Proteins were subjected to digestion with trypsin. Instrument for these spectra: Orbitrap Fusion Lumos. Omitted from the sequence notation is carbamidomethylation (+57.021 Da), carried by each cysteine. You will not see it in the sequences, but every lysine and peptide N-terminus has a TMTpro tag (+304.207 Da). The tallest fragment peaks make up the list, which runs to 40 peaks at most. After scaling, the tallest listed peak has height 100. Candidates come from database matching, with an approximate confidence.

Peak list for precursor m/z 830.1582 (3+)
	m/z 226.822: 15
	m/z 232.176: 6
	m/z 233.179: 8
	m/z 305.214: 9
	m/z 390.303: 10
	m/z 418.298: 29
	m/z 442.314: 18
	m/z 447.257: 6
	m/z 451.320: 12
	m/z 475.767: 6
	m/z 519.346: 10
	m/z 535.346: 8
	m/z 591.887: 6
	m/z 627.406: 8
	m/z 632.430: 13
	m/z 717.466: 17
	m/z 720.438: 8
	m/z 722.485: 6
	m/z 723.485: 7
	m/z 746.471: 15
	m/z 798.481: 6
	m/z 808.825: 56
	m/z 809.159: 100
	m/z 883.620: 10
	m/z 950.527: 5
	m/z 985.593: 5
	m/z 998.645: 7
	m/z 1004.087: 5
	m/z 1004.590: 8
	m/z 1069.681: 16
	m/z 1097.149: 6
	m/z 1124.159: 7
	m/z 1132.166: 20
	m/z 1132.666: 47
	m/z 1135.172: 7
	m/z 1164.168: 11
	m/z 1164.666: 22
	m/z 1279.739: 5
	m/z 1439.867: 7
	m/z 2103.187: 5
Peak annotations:
y1	451.320
y2	883.620
y2 2+	442.314
y3	998.645
y4	1069.681
y4 2+	535.346
y5 2+	591.887
y6 2+	627.406
y8	1439.867
y8 2+	720.438
y10 2+	798.481
b1	418.298
b2	519.346
b3	632.430
b4	746.471
b6	950.527
b7-CH4SO	985.593
a1	390.303
precursor-CH4SO 3+	808.825
tag ion	305.214
precursor-CH4SO 3+ 13C	809.159
Match: ITLNM(ox)GVGEAIADKK
Confidence in the match: 99%
Modified residues: oxidation on M5 | Mass error: -1.0 ppm | Intensity explained: 63% | Bonds covered: 13 of 14 | Neutral mass: 2487.453 Da